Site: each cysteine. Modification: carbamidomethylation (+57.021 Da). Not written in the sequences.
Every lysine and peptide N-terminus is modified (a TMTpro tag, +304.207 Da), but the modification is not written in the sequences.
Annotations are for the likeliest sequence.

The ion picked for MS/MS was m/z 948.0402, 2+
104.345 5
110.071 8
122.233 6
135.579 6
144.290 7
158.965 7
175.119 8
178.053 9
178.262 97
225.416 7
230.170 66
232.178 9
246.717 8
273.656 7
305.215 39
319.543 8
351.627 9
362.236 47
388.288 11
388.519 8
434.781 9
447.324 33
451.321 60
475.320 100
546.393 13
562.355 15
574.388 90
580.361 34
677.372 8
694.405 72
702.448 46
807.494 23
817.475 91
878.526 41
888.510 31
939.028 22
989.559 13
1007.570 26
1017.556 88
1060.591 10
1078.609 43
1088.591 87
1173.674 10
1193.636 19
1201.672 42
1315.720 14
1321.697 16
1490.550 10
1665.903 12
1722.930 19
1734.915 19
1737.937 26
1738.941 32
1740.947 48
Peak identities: [(451.321, "y1"), (580.361, "y2"), (694.405, "y3"), (807.494, "y4"), (878.526, "y5"), (1007.570, "y6"), (1078.609, "y7"), (1193.636, "y8"), (1321.697, "y9"), (362.236, "b1"), (475.320, "b2"), (574.388, "b3"), (702.448, "b4"), (817.475, "b5"), (888.510, "b6"), (1017.556, "b7"), (1088.591, "b8"), (1201.672, "b9"), (1315.720, "b10"), (562.355, "y2-H2O"), (989.559, "y6-H2O"), (1060.591, "y7-H2O"), (447.324, "a2"), (546.393, "a3"), (1173.674, "a9"), (939.028, "parent-H2O++"), (305.215, "intact tag")]
Sequence: GLVQDAEAINEK (99%)
Modified residues: only the fixed ones; Theoretical neutral mass: 1894.0657 Da; Precursor error: +0.1 ppm; Share of listed intensity explained: 71%; Bonds covered: 11 of 11; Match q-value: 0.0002; From protein: Laminin subunit alpha-2 (Lama2, Q60675); Observed mass: 1894.066 Da

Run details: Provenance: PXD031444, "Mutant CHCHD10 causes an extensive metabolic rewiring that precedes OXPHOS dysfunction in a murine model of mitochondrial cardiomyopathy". Organism: Mus musculus. Sample details: material: heart. Protease: trypsin. Note that the data were acquired on Orbitrap Fusion Lumos with HCD fragmentation.